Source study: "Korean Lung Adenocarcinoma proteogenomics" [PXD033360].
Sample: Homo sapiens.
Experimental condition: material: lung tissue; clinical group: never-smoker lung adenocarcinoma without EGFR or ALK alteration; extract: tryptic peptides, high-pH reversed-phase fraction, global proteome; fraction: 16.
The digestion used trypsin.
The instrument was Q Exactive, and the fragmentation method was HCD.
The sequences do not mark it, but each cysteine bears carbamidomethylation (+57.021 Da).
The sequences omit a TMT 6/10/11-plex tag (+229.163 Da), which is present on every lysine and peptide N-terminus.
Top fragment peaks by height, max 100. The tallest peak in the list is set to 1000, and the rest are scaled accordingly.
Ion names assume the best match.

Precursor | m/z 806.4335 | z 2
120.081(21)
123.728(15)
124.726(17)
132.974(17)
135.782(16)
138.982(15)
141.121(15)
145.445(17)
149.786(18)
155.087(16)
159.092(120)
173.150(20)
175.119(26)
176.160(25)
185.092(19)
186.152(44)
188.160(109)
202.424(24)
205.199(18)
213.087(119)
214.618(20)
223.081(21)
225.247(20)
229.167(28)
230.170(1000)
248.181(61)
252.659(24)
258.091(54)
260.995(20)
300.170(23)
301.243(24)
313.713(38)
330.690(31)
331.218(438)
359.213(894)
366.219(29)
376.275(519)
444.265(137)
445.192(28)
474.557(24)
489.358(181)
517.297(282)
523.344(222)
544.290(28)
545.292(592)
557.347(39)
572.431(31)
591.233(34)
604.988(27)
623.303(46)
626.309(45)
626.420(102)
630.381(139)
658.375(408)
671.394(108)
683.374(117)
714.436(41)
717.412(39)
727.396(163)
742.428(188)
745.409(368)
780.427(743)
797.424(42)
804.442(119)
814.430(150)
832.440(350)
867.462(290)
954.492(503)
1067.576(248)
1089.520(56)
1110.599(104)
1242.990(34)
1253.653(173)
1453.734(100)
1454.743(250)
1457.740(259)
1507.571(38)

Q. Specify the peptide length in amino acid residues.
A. The peptide has 9 residues.

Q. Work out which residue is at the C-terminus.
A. Lysine, i.e. K.

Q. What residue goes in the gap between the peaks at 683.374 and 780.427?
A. Difference 97.053, in line with proline (P) (residue mass 97.053).

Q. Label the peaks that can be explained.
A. 376.28: y1 +K; 523.34: y2 +F; 683.37: y3 +C; 780.43: y4 +P; 867.46: y5 +S; 954.49: y6 +S; 1067.58: y7 +L; 1253.65: y8 +W; 359.21: b1 +E; 545.29: b2 +W; 658.38: b3 +L; 745.41: b4 +S; 832.44: b5 +S; 1089.52: b7 +PC; 727.40: b4-H2O; 814.43: b5-H2O; 331.22: a1; 517.30: a2; 630.38: a3; 717.41: a4; 804.44: a5; 797.42: precursor-H2O++; 185.09: int(SP); 258.09: int(PC); 300.17: int(WL); 120.08: imm(F); 159.09: imm(W); 230.17: intact tag

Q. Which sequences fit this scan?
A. EWLSSPCFK (confidence 99%)
Further peaks fit a co-eluting peptide: VDINAPDVGVQGPDWHLK (3+, m/z 806.78): 444.27: b2; 489.36: y2; 557.35: b3; 626.42: y3; 671.39: b4; 742.43: b5; 1110.60: b9